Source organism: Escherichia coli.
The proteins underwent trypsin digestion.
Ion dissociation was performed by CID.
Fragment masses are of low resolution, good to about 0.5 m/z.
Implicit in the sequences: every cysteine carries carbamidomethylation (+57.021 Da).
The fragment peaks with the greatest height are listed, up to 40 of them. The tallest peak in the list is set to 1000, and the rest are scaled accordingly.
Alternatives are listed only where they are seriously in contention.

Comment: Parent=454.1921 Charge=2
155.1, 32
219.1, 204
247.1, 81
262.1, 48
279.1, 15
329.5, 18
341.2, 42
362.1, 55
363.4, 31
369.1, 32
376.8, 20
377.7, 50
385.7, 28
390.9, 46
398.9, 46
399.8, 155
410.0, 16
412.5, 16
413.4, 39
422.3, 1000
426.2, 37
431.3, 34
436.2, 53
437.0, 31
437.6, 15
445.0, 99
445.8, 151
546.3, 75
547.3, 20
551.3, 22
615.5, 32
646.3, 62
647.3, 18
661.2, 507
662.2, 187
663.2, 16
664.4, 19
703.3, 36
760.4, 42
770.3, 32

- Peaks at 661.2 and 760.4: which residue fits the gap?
  A difference of 99.2 is observed; it matches valine (V), residue mass 99.1.

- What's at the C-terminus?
  W, tryptophan.

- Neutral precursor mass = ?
  906.370 Da, where the mass equals 2 times (m/z − 1.00728).

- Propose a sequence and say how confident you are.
  M[Oxidation]VDFHGW, firm

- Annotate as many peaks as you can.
  y2 at 262.1, y4 at 546.3, y5 at 661.2, y6 at 760.4, b2 at 247.1, b3 at 362.1, b5 at 646.3, b6 at 703.3, a2 at 219.1, parent-H2O(2+) at 445.0, y4 isotope at 547.3, b5 isotope at 647.3, y5 isotope at 662.2

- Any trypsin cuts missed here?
  Zero missed sites.